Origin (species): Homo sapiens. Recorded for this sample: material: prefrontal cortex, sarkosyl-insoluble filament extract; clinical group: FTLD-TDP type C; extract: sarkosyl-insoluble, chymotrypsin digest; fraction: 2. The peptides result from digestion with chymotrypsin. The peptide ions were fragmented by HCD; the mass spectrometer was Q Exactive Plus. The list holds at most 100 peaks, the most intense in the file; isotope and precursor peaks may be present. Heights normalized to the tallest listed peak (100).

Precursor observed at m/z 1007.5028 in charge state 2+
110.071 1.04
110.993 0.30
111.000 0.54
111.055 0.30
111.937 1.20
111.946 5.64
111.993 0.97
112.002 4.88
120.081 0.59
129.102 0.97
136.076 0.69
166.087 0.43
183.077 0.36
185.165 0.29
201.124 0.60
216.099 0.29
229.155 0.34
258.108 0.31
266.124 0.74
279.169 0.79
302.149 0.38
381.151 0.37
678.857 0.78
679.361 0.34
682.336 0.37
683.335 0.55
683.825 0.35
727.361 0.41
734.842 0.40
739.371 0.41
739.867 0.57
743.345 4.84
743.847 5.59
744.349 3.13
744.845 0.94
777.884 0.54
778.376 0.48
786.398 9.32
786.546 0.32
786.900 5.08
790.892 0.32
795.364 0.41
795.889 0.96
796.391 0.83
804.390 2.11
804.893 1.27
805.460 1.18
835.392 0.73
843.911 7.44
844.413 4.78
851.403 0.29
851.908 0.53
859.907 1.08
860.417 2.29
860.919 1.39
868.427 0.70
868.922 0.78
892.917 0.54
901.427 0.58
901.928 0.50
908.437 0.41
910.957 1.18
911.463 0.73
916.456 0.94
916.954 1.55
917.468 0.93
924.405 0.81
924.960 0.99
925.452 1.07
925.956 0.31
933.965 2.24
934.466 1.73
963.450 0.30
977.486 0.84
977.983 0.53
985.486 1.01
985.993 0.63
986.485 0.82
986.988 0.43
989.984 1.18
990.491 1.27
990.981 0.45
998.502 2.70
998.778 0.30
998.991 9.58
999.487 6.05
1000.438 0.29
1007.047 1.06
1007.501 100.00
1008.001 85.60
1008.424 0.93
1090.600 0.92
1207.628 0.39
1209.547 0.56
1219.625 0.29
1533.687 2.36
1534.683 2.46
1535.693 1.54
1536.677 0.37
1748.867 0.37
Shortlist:
1. VLDDTNHERERLEQLF, probability 99%
Cleavages seen: 12 of 15 | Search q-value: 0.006 | Protein match: 2',3'-cyclic-nucleotide 3'-phosphodiesterase (CNP, P09543) | Protein positions: 120-135 | Residues whose order the peaks leave open: V1-L2, T5-N6, R9-E10
Annotation: 166.09 [y1], 279.17 [y2], 805.46 [y6], 1090.60 [y8], 1219.63 [y9], 678.86 [y10++], 786.40 [y12++], 843.91 [y13++], 901.43 [y14++], 795.36 [b7], 924.41 [b8], 1209.55 [b10], 683.34 [b11++], 739.87 [b12++], 804.39 [b13++], 868.43 [b14++], 924.96 [b15++], 727.36 [y11-NH3++], 777.88 [y12-NH3++], 835.39 [y13-NH3++], 892.92 [y14-NH3++], 795.89 [b13-NH3++], 859.91 [b14-NH3++], 916.46 [b15-NH3++], 185.17 [a2], 998.50 [precursor-H2O++], 998.99 [precursor-NH3++], 1007.50 [precursor++], 216.10 [internal TN], 258.11 [internal EQ], 381.15 [internal NHE], 110.07 [Imm-H], 120.08 [Imm-F], 679.36 [y10++ isotope], 786.90 [y12++ isotope], 796.39 [b13-NH3++ isotope], 804.89 [b13++ isotope], 844.41 [y13++ isotope], 868.92 [b14++ isotope], 901.93 [y14++ isotope], 916.95 [b15-NH3++ isotope], 999.49 [precursor-NH3++ isotope], 1008.00 [precursor++ isotope]